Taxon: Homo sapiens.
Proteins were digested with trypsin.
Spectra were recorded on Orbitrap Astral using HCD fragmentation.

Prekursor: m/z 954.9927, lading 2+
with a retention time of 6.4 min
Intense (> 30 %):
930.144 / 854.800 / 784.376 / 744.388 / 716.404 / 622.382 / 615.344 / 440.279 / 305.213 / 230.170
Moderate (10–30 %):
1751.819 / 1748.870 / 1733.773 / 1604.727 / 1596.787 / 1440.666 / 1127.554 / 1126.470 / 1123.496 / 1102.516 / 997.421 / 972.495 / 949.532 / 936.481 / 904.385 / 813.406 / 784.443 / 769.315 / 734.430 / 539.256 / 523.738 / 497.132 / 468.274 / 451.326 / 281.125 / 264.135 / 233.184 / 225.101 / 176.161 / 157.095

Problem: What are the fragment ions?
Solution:
451.326,y1
622.382,y3
468.274,b1
615.344,b2
744.388,b3
972.495,b5
1440.666,b10-H2O
440.279,a1
305.213,whole tag

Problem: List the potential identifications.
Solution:
  [TMTpro]-YFEVEEADGNK[TMTpro], secure

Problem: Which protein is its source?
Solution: Oxygen-dependent coproporphyrinogen-III oxidase, mitochondrial (CPOX, P36551), residues 263 to 273.